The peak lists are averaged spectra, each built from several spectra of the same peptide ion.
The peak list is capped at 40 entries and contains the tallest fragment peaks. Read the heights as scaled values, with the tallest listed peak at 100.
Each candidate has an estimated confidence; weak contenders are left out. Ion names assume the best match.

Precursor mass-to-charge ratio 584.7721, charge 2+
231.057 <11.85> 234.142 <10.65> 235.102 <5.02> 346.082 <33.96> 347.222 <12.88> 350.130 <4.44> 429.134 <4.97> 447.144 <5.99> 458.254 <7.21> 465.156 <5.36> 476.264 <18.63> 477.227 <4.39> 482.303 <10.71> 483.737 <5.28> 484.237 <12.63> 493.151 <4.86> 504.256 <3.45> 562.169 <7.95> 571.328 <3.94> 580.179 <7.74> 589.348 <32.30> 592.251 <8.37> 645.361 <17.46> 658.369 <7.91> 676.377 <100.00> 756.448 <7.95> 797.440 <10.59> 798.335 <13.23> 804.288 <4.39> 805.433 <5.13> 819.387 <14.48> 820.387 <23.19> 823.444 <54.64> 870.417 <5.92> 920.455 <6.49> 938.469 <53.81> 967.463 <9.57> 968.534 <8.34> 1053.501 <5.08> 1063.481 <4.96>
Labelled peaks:
234.14 y2
347.22 y3
476.26 y4
589.35 y5
676.38 y6
823.44 y7
938.47 y8
1053.50 y9
231.06 b2
346.08 b3
493.15 b4
580.18 b5
458.25 y4-H2O
571.33 y5-H2O
658.37 y6-H2O
805.43 y7-H2O
920.46 y8-H2O
562.17 b5-H2O
804.29 b7-H2O
465.16 a4
235.10 internal-FS
350.13 internal-DFS
477.23 internal-FSLE
Leading candidate: DDDFSLELSK [99%]
Calculated monoisotopic mass: 1167.5295 Da; Share of listed intensity explained: 71%; Bond coverage: 8 of 9

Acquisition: The sample derives from Zea mays. The method of fragmentation was CID.